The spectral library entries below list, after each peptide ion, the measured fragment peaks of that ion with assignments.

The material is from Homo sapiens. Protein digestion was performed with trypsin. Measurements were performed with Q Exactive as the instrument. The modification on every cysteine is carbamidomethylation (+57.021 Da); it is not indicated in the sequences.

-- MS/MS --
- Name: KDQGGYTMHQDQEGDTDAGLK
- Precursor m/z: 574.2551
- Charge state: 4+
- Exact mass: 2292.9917
#mass,Intensity,Annotation
101.071,12,immonium Q
102.055,50,immonium E
104.053,19,immonium M
110.072,23,immonium H
120.081,100,
129.102,30,y1-H2O
130.050,9,
130.086,11,y1-NH3
136.076,38,immonium Y
147.113,20,y1
155.118,11,
156.077,14,
183.112,8,
199.108,16,
201.124,7,
203.121,12,
217.082,8,
241.082,14,
244.093,11,int(DAG)
244.129,8,b2
249.123,9,
268.129,13,
271.103,9,
277.118,53,
317.218,17,y3
319.110,8,
334.690,14,
360.153,7,
365.116,23,
367.077,7,
368.125,8,
381.213,17,
382.135,7,
388.150,24,
388.255,36,y4
425.742,8,
466.163,10,
470.271,16,
486.231,12,b5
503.283,26,y5
517.192,15,
524.792,8,
525.294,9,
531.186,21,
553.276,11,
553.699,9,
604.329,27,y6
622.753,8,b11-NH3^2
630.258,14,
631.266,44,b11^2
639.780,39,
649.295,10,b6
666.366,7,
668.371,40,
686.784,9,b12-NH3^2
695.295,30,b12^2
719.354,18,y7
751.306,9,b13-NH3^2
758.370,8,y8-H2O
776.377,40,y8
846.316,10,
923.470,7,
975.352,14,
1018.435,8,b9
Probability correct: 0.99